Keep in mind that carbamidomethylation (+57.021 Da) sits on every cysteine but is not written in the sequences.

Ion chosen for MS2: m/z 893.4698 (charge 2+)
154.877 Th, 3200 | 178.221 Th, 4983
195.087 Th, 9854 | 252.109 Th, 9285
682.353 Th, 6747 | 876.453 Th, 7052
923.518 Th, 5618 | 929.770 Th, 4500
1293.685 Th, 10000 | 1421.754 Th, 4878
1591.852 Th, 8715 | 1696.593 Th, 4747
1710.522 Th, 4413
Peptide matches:
#1 GHGLQEQLQLHQLER	high, 90%
PTMs: none
Elemental formula: C76H124N26O24
Calculated mass: 1784.9282 Da
Explained intensity: 66%
Bonds covered: 6 of 14
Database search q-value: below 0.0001
Protein: Spectrin beta chain, non-erythrocytic 5 (SPTBN5, Q9NRC6)
Precursor neutral mass: 1784.925 Da
Residues whose order the peaks leave open: G1-H2, E6-L8, Q9-L10, H11-R15
Interpreted peaks: {"1293.685": "y10", "195.087": "b2", "252.109": "b3", "1591.852": "y13", "682.353": "y5", "923.518": "y7", "1421.754": "y11"}

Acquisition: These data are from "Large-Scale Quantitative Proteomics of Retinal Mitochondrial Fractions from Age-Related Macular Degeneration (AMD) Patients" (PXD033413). Source organism: Homo sapiens. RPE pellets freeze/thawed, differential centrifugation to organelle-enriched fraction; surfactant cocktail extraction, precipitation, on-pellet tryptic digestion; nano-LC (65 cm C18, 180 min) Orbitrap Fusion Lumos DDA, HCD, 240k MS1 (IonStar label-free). Experimental condition: material: retinal pigment epithelium, organelle-enriched fraction; clinical group: early AMD (Minnesota Grading System stage 2). Protease for the digest: trypsin. The spectra were recorded on Orbitrap Fusion Lumos.